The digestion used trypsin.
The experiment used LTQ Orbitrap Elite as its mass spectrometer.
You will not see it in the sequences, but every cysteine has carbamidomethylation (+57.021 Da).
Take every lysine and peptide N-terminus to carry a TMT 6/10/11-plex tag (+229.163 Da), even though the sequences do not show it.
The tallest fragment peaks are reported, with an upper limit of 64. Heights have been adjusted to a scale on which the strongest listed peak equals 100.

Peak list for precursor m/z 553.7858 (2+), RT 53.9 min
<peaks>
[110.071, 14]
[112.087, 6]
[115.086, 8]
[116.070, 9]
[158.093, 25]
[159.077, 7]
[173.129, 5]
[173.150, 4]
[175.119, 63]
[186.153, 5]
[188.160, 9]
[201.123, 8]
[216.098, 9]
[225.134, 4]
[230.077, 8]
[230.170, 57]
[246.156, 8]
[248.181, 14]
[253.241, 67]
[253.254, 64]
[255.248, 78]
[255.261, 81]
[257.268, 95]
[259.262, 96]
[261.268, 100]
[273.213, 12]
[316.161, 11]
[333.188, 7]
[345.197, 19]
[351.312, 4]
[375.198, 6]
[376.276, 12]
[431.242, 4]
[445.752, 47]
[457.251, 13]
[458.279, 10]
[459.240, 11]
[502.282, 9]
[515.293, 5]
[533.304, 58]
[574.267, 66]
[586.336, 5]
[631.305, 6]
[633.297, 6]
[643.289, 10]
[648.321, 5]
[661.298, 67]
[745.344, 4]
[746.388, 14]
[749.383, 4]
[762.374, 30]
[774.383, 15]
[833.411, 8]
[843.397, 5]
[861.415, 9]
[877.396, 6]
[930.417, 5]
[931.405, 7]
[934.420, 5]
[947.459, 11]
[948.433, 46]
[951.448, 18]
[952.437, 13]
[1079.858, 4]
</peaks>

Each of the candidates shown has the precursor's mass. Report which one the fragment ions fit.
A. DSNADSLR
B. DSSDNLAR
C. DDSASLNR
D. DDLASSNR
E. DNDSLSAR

Result: E, DNDSLSAR. In terms of matched b and y ions, the counts are 3 for A, 5 for B, 3 for C, 3 for D and 11 for E.

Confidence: confident, 99%
Annotation:
* 175.12 = y1
* 246.16 = y2
* 333.19 = y3
* 533.30 = y5
* 762.37 = y7
* 345.20 = b1
* 459.24 = b2
* 574.27 = b3
* 661.30 = b4
* 774.38 = b5
* 861.42 = b6
* 158.09 = y1-NH3
* 316.16 = y3-NH3
* 515.29 = y5-H2O
* 631.31 = y6-NH3
* 745.34 = y7-NH3
* 643.29 = b4-H2O
* 843.40 = b6-H2O
* 431.24 = a2
* 746.39 = a5
* 112.09 = Imm-R-NH3
* 230.17 = whole tag